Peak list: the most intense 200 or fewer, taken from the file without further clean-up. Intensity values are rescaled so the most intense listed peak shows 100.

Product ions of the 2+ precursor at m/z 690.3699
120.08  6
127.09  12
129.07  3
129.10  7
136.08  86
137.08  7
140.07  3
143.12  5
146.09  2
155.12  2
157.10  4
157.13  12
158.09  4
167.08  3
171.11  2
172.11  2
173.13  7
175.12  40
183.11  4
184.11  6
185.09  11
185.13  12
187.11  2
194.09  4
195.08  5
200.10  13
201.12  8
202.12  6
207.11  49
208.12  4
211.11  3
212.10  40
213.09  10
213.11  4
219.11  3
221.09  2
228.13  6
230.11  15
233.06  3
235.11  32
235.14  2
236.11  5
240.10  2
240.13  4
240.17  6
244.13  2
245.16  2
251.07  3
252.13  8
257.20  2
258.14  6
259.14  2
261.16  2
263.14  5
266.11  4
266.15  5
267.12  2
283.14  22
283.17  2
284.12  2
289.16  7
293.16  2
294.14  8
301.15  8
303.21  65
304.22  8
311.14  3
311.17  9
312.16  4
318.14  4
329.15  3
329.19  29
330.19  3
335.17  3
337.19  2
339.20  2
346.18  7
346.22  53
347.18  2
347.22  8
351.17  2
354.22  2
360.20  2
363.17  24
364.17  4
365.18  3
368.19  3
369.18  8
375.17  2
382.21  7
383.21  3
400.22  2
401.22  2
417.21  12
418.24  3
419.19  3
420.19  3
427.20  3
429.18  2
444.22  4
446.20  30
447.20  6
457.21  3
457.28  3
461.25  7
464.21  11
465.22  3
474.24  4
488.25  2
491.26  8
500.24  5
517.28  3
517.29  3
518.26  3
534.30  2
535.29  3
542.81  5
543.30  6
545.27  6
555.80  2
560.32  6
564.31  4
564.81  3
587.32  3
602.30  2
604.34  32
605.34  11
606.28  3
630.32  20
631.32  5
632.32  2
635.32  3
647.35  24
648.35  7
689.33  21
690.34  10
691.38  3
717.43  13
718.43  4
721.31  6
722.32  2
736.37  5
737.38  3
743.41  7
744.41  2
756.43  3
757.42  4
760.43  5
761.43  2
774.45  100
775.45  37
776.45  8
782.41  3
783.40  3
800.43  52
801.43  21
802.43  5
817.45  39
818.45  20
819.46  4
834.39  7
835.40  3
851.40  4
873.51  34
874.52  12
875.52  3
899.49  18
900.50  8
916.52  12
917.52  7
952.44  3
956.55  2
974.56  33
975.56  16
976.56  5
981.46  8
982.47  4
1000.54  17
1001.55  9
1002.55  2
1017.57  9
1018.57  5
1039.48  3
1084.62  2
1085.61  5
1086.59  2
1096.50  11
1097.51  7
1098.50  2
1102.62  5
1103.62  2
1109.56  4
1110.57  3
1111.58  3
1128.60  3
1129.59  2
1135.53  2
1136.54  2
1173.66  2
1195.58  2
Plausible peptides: {"YAQTVGISVDK[+43.0058]R": "90%"}
Modifications: carbamylation on K11
Calculated monoisotopic mass: 1378.7205 Da
Cleavages seen: 10 of 11
Taxon: Salpingoeca rosetta
Stretches of unproven order: Y1-A2
Assignments: [(136.08, "imm. Y"), (346.22, "y2"), (800.43, "y7-NH3"), (207.11, "a2"), (212.10, "int(QT-H2O)"), (175.12, "y1"), (817.45, "y7"), (235.11, "b2"), (446.20, "b4-H2O"), (329.19, "y2-NH3"), (363.17, "b3"), (647.35, "y5"), (283.14, "int(AQT-H2O)"), (801.43, "y7-NH3 isotope"), (630.32, "y5-NH3"), (818.45, "y7 isotope"), (899.49, "y8-NH3"), (1000.54, "y9-NH3"), (230.11, "int(QT)"), (200.10, "int(AQ)"), (916.52, "y8"), (464.21, "b4"), (1017.57, "y9"), (1001.55, "y9-NH3 isotope"), (201.12, "int(TV)"), (301.15, "int(AQT)"), (900.50, "y8-NH3 isotope"), (347.22, "y2 isotope"), (173.13, "int(TV-CO)"), (648.35, "y5 isotope"), (137.08, "imm. Y isotope"), (743.41, "y6-NH3"), (129.10, "int(VG-CO)"), (917.52, "y8 isotope"), (461.25, "y3"), (258.14, "int(TVG)"), (545.27, "b5-H2O"), (202.12, "int(QT-CO)"), (447.20, "b4-H2O isotope"), (560.32, "y4"), (760.43, "y6"), (143.12, "int(GI-CO)"), (236.11, "b2 isotope"), (802.43, "y7-NH3 2nd isotope"), (631.32, "y5-NH3 isotope"), (1018.57, "y9 isotope"), (564.31, "y10-H2O 2+"), (240.13, "int(TVG-H2O)"), (208.12, "a2 isotope"), (158.09, "y1-NH3"), (213.11, "int(QT-H2O) isotope"), (157.10, "int(VG)"), (364.17, "b3 isotope"), (819.46, "y7 2nd isotope"), (444.22, "y3-NH3"), (183.11, "int(TV-H2O)"), (330.19, "y2-NH3 isotope"), (335.17, "a3"), (465.22, "b4 isotope"), (1128.60, "y10-NH3"), (564.81, "y10-H2O 2+ isotope"), (602.30, "b6-H2O"), (761.43, "y6 isotope"), (744.41, "y6-NH3 isotope"), (400.22, "y7-H2O 2+"), (187.11, "int(SV)"), (1002.55, "y9-NH3 2nd isotope"), (1129.59, "y10-NH3 isotope"), (171.11, "int(GI)"), (172.11, "int(AQ-CO)")]

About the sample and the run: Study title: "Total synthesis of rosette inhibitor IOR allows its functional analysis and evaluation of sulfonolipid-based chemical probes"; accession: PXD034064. Proteolytic enzyme: trypsin.